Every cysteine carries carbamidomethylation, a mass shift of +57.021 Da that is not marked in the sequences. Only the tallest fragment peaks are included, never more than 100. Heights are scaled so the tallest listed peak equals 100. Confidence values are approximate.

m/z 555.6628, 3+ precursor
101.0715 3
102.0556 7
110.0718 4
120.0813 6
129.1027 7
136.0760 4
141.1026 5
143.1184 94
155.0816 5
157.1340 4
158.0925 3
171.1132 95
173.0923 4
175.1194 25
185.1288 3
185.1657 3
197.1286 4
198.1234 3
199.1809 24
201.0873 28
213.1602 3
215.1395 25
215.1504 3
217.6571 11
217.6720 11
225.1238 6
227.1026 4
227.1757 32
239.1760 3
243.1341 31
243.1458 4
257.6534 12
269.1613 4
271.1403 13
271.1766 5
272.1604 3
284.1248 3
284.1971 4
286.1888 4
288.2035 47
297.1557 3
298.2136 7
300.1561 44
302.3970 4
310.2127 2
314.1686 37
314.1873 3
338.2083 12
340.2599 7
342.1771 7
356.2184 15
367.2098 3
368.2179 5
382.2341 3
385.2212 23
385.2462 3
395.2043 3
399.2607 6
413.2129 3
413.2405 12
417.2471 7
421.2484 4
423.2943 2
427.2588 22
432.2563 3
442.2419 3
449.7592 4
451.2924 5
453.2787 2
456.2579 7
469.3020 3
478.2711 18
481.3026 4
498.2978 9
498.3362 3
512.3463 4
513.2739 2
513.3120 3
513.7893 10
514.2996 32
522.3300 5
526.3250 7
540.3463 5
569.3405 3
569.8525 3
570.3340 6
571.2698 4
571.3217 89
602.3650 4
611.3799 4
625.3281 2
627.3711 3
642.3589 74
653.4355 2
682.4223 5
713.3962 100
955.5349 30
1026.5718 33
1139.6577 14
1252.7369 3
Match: VAELLLAK[GG]AAGPELR
Confidence: confident
Runners-up: nothing close
Modified residues: a diglycine remnant of ubiquitin on K8; Elemental formula: C74H129N21O22; Monoisotopic mass: 1663.9621 Da; Share of listed intensity explained: 80%; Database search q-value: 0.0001; Organism: Homo sapiens; Precursor neutral mass: 1663.967 Da
Fragment matches: 713.3962 y7 | 171.1132 b2 | 143.1184 a2 | 571.3217 y5 | 642.3589 y6 | 288.2035 y2 | 300.1561 b3 | 1026.5718 y9 | 227.1757 int(LL) | 514.2996 y4 | 243.1341 int(EL) | 955.5349 y8 | 201.0873 int(AE) | 175.1194 y1 | 215.1395 int(EL-CO) | 199.1809 int(LL-CO) | 385.2212 int(AK[GG]A) | 427.2588 int(AELL) | 478.2711 y8(2+) | 356.2184 int(ELL) | 1139.6577 y10 | 413.2405 b4 | 257.6534 y4(2+) | 338.2083 int(ELL-H2O) | 513.7893 y9(2+) | 102.0556 immonium E | 298.2136 int(LLA) | 417.2471 y3 | 526.3250 b5 | 456.2579 int(AK[GG]AA) | 340.2599 int(LLL) | 570.3340 y10(2+) | 225.1238 int(EL-H2O) | 155.0816 int(GP) | 271.1766 y2-NH3 | 157.1340 int(LA-CO) | 173.0923 int(AE-CO) | 227.1026 int(PE) | 385.2462 a4 | 158.0925 y1-NH3 | 1252.7369 y11 | 185.1288 int(LA) | 284.1248 int(GPE) | 469.3020 int(ELLL) | 442.2419 int(K[GG]AAG) | 297.1557 int(AAGP) | 272.1604 a3 | 625.3281 y6-NH3

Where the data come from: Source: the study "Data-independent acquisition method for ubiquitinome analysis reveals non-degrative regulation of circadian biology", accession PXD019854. Source organism: Homo sapiens. Experimental condition: strain: U2OS; material: cells; treatment: MG132 (proteasome inhibitor); dose: 10 µM; time: 4 h; medium: DMEM with 10% fetal bovine serum; extract: diGly (K-ε-GG) antibody enrichment; fraction: pool P1. The peptides come from proteins digested with trypsin. Precursors were fragmented using HCD; instrument: Q Exactive.